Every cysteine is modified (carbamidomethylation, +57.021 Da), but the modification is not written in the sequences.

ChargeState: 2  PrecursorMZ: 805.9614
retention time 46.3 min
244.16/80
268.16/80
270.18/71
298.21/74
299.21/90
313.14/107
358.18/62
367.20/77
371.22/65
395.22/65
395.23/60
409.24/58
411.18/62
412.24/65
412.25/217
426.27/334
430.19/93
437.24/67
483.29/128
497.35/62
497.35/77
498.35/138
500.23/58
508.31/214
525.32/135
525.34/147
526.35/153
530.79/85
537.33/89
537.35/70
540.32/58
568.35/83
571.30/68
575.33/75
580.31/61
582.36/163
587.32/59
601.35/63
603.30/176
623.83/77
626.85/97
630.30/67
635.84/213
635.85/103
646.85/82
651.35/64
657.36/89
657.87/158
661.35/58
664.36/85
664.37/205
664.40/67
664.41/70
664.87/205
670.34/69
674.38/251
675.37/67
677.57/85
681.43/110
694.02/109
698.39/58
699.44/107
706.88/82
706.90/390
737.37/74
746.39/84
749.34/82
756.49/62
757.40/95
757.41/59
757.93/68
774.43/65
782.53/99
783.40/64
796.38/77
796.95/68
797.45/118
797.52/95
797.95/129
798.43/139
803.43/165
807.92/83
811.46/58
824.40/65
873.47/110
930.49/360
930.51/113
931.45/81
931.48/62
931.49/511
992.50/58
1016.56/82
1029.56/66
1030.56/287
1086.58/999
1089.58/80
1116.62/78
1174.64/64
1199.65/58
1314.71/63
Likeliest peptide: VVVNIGVGQAGEELVK
ID confidence: near certain, 99%
Chemical formula: C71H123N19O23 | Calculated mass: 1609.9039 Da | Precursor mass error: +2.7 ppm | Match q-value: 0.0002 | Organism: Candidatus Lokiarchaeum | Measured neutral mass: 1609.908 Da
Explained peaks: 674.38: y6, 873.47: y8 +QA, 437.24: y8++, 930.49: y9 +G, 1029.56: y10 +V, 1086.58: y11 +G, 1199.65: y12 +I, 657.36: y13++ +N, 706.88: y14++ +V, 298.21: b3 +VVV, 412.25: b4 +N, 525.34: b5 +I, 582.36: b6 +G, 681.43: b7 +V, 395.23: b4-NH3, 508.31: b5-NH3, 664.41: b7-NH3, 497.35: a5, 796.95: precursor-H2O++, 797.45: precursor-NH3++, 426.27: VVNI internal, 797.95: precursor-NH3++ 13C

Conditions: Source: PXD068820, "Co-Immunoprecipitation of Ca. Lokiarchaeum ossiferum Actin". The biological material was derived from Candidatus Lokiarchaeum ossiferum. Sample details: material: formaldehyde-crosslinked cell lysate; treatment: anti-Lokiactin antibody pull-down; extract: immunoprecipitation, on-bead digest. Digested with trypsin. Measurements were performed with timsTOF HT as the instrument.